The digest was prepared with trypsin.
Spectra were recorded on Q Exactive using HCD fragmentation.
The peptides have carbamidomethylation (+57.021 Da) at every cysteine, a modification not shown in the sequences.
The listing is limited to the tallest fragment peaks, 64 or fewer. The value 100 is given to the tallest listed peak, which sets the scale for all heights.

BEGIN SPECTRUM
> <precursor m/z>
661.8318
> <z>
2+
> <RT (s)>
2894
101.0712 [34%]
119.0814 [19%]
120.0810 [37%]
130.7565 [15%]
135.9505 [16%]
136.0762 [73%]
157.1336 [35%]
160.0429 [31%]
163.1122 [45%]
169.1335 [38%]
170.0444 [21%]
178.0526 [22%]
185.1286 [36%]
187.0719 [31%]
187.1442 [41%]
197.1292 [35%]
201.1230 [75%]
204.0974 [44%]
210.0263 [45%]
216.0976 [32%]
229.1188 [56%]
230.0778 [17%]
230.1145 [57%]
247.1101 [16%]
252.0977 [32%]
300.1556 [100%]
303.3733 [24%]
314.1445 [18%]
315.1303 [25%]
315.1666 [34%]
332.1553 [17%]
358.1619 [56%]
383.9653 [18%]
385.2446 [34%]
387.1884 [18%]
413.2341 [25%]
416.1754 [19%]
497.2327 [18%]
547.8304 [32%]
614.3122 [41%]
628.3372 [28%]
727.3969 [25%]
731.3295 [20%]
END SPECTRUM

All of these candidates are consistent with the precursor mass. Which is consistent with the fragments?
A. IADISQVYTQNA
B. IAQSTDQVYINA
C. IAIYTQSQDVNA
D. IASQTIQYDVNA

A (IADISQVYTQNA). How many b and y ions does each candidate match? 7 for A, 2 for B, 2 for C and 2 for D.

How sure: 0.99
Ion assignments: y2+ +NA at 204.10 | y3+ +Q at 332.16 | b2+ +IA at 185.13 | b3+ +D at 300.16 | b4+ +I at 413.23 | b6+ +SQ at 628.34 | b7+ +V at 727.40 | y2-NH3+ at 187.07 | y3-H2O+ at 314.14 | y3-NH3+ at 315.13 | y4-NH3+ at 416.18 | a2+ at 157.13 | a4+ at 385.24 | int(SQV) at 315.17 | int(ADIS) at 387.19 | immonium Q at 101.07 | immonium Y at 136.08